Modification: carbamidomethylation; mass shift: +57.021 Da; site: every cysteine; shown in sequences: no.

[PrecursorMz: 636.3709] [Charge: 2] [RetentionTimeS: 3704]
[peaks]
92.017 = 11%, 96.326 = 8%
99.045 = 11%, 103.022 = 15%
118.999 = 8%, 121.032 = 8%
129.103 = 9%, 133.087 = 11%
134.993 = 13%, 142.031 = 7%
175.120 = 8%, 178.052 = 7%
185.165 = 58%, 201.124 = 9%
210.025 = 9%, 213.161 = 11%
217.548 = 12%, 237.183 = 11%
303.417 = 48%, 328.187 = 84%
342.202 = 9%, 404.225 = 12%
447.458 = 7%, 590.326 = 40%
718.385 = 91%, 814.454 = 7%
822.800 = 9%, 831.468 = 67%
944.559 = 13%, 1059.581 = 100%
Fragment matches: 175.120 -> y1 | 185.165 -> a2 | 201.124 -> internal-VT | 213.161 -> b2 | 328.187 -> b3 | 342.202 -> internal-DLL | 404.225 -> y3 | 590.326 -> y5 | 718.385 -> y6 | 831.468 -> y7 | 944.559 -> y8 | 1059.581 -> y9
Top candidate: IVDLLQSVTQR 0.99
Explained intensity: 70% | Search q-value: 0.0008 | Precursor neutral mass: 1270.727 Da | Stretches of unproven order: I1-V2, S7-V8, T9-Q10

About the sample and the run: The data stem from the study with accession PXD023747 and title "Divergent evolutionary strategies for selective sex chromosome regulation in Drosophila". Derived from Drosophila virilis. Sample conditions: treatment: FLAG pull-down of MSL2vir-FLAG; extract: anti-FLAG affinity purification, on-bead tryptic digest. Cleaved with trypsin. MS/MS on Q Exactive HF, fragmentation by HCD.